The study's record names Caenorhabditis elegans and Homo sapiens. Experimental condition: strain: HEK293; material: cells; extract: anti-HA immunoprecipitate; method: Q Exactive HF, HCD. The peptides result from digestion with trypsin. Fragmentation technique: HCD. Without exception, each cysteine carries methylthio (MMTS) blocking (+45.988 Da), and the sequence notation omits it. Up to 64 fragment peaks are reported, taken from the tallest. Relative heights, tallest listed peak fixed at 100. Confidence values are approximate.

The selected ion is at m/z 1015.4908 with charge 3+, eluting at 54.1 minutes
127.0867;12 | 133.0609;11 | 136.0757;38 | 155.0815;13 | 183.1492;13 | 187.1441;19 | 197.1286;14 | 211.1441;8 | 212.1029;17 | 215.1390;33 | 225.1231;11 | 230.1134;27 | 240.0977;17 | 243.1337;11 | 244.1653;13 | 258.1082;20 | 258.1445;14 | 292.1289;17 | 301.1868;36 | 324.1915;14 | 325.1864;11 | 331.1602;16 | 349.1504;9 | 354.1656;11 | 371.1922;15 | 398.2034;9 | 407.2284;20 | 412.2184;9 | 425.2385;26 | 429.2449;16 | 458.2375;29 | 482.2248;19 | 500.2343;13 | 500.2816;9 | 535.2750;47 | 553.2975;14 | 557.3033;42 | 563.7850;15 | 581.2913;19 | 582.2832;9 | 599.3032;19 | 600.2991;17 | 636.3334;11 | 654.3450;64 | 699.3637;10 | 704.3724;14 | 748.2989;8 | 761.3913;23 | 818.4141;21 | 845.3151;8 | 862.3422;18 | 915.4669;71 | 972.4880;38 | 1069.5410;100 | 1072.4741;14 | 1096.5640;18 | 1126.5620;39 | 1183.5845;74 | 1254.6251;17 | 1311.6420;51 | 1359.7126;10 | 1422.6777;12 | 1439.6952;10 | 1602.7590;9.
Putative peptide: ELEQVCNPIISGLYQGAGGPGPGGFGAQGPK, 99%
PTMs: only the fixed ones
Molecular formula: C133H206N36O42S2
Mass error: -0.9 ppm
Backbone bonds with an ion: 23 of 30
Taxon: Homo sapiens
Neutral mass: 3043.451 Da
Marked peaks: GP-CO internal = 127.0867; imm(Y) = 136.0757; GP internal = 155.0815; PI-CO internal = 183.1492; PI internal = 211.1441; NP internal = 212.1029; a2 = 215.1390; b2-H2O = 225.1231; EQ-CO internal = 230.1134; EQ-H2O internal = 240.0977; b2 = 243.1337; y2 = 244.1653; EQ internal = 258.1082; ISG internal = 258.1445; YQ internal = 292.1289; y3 = 301.1868; NPI internal = 325.1864; YQG internal = 349.1504; b3-H2O = 354.1656; LEQ internal = 371.1922; y4-NH3 = 412.2184; y4 = 429.2449; y10++ = 458.2375; b4-H2O = 482.2248; b4 = 500.2343; y5 = 500.2816; y12++ = 535.2750; y6 = 557.3033; y13++ = 563.7850; b5-H2O = 581.2913; b5 = 599.3032; y7 = 704.3724; b6 = 748.2989; y8 = 761.3913; y9 = 818.4141; b7-NH3 = 845.3151; b7 = 862.3422; y10 = 915.4669; y11 = 972.4880; y12 = 1069.5410; b9 = 1072.4741; y13 = 1126.5620; y14 = 1183.5845; y15 = 1254.6251; y16 = 1311.6420; y17-NH3 = 1422.6777; y17 = 1439.6952; y18 = 1602.7590